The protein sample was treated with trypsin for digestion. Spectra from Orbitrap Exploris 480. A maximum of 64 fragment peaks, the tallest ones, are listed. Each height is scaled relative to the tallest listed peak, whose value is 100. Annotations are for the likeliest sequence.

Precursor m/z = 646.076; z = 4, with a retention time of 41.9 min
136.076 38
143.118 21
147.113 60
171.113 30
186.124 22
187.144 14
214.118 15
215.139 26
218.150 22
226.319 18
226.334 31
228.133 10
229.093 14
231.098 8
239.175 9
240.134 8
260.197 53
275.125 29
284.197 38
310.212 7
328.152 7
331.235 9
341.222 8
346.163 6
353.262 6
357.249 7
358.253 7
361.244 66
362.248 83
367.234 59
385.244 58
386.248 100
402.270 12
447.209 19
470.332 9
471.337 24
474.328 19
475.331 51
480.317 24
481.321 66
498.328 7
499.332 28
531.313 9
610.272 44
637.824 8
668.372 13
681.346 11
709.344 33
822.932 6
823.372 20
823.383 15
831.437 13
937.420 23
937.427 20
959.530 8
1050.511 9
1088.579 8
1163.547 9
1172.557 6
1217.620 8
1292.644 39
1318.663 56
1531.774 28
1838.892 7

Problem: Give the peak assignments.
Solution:
imm Y 136.076
y1 147.113
y2 218.150
b2 275.125
b3-H2O 328.152
y3 331.235
b3 346.163
y4-NH3 385.244
y4 402.270
b4 447.209
y5 531.313
b5 610.272
y6 668.372
a6 681.346
b6 709.344
y14(2+) 822.932
b7 823.383
y7 831.437
b8 937.427
y8 959.530
b9 1050.511
y9 1088.579
y10 1217.620
y11 1318.663
y13 1531.774

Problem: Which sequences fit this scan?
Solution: HHATYVNNLNVTEEKYHEALAK - 99%

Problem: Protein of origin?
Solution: Superoxide dismutase [Mn], mitochondrial (Sod2, P07895), residues 54 to 75.